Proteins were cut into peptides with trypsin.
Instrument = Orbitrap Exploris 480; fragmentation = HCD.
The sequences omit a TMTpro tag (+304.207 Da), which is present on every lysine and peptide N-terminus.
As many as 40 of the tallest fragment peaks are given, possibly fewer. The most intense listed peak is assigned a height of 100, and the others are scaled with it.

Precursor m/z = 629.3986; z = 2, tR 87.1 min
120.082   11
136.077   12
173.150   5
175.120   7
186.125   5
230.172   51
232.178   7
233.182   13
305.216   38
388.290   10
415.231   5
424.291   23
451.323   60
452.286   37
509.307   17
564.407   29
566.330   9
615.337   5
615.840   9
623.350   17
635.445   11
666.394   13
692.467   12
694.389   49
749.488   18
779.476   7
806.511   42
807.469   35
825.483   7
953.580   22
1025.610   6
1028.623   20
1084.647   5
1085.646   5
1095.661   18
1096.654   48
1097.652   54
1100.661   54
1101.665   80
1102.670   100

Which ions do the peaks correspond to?
451.323	y1
564.407	y2
635.445	y3
692.467	y4
749.488	y5
806.511	y6
452.286	b1
509.307	b2
566.330	b3
623.350	b4
694.389	b5
807.469	b6
424.291	a1
666.394	a5
779.476	a6
120.082	immonium F
305.216	whole tag

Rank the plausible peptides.
FGGGALK
Reliability: 99%

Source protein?
Rab-like protein 3 (Rabl3, Q9D4V7), residues 225 to 231.

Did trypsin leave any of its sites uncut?
No missed sites.